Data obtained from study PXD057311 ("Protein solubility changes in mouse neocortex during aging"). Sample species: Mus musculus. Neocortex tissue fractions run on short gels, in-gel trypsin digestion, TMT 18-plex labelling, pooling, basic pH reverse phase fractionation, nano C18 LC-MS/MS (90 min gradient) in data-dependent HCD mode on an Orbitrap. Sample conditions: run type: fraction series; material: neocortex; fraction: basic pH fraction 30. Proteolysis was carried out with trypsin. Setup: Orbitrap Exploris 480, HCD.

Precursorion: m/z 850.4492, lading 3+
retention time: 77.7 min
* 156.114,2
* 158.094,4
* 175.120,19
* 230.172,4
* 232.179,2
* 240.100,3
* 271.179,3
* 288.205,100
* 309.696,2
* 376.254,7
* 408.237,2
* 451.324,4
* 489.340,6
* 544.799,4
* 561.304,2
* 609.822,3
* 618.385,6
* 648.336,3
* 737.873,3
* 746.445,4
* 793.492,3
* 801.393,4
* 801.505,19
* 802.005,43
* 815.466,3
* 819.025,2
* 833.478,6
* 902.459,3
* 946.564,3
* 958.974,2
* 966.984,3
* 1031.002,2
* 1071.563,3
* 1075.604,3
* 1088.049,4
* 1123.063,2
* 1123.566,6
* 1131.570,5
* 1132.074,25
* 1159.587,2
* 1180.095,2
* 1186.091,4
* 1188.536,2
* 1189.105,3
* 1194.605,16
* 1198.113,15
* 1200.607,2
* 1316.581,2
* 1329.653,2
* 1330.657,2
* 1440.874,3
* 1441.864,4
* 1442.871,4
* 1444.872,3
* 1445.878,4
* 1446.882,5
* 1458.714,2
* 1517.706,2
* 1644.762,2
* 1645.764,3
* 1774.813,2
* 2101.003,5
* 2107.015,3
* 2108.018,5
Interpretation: [+304.2071]-AIEQSIEQEEGLNRSSADLR
Confidence: 99%
PTMs: a TMTpro tag on the N-terminus
Calculated mass: 2548.3054 Da
Mass error: +8.0 ppm
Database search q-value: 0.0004
Protein's organism: Mus musculus
Matched peaks: y1 175.120 | y2 288.205 | y5 561.304 | y6 648.336 | y10²⁺ 544.799 | y13²⁺ 737.873 | y16²⁺ 902.459 | y18²⁺ 1031.002 | b1 376.254 | b2 489.340 | b3 618.385 | b4 746.445 | b5 833.478 | b6 946.564 | b7 1075.604 | b18²⁺ 1131.570 | y1-NH3 158.094 | y2-NH3 271.179 | y10-NH3 1071.563 | y11-NH3 1200.607 | y12-NH3 1329.653 | b5-H2O 815.466 | b18-NH3²⁺ 1123.063 | b18-NH3²⁺ 13C 1123.566 | y12-NH3 13C 1330.657